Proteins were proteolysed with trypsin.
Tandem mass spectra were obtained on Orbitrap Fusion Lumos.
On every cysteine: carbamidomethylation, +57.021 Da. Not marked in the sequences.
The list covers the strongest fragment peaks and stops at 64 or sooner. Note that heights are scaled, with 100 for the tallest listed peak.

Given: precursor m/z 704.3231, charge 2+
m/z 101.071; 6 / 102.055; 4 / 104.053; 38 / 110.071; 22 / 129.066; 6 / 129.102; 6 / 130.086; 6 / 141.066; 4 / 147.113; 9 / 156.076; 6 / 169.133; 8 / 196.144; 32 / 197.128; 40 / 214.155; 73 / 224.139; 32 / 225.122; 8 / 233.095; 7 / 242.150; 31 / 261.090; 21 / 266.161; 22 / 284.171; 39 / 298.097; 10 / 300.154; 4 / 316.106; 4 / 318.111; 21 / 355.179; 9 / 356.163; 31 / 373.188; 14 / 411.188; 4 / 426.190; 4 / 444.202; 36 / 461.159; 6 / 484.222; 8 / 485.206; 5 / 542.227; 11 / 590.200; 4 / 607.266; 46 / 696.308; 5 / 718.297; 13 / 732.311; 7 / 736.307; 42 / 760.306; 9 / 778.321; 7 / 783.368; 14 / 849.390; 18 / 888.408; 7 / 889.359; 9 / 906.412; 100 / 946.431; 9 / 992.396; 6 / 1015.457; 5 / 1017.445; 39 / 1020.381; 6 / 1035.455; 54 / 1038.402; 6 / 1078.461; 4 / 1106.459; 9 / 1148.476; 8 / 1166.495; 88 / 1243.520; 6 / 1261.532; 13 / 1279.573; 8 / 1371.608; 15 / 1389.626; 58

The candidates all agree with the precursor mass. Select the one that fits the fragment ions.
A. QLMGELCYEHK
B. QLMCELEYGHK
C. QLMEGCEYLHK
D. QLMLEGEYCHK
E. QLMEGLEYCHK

E. Looking at matched b and y ions, we get 10 for A, 8 for B, 10 for C, 11 for D and 13 for E.

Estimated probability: 0.99
Labelled peaks: 101.071 is a1, 102.055 is imm. E, 104.053 is imm. M, 110.071 is imm. H, 129.102 is y1-H2O, 130.086 is y1-NH3, 147.113 is y1, 214.155 is a2, 224.139 is b2-H2O, 225.122 is b2-NH3, 233.095 is internal-ME-CO, 242.150 is b2, 261.090 is internal-ME, 266.161 is y2-H2O, 284.171 is y2, 298.097 is internal-CH, 300.154 is internal-EGL, 318.111 is internal-MEG, 355.179 is b3-H2O, 356.163 is b3-NH3, 373.188 is b3, 426.190 is y3-H2O, 444.202 is y3, 461.159 is internal-YCH, 484.222 is b4-H2O, 485.206 is b4-NH3, 542.227 is b5-NH3, 590.200 is internal-EYCH, 607.266 is y4, 718.297 is y5-H2O, 736.307 is y5, 783.368 is b7-H2O, 849.390 is y6, 888.408 is y7-H2O, 906.412 is y7, 946.431 is b8-H2O, 1017.445 is y8-H2O, 1035.455 is y8, 1106.459 is b9-H2O, 1148.476 is y9-H2O, 1166.495 is y9, 1243.520 is b10-H2O, 1261.532 is b10, 1279.573 is y10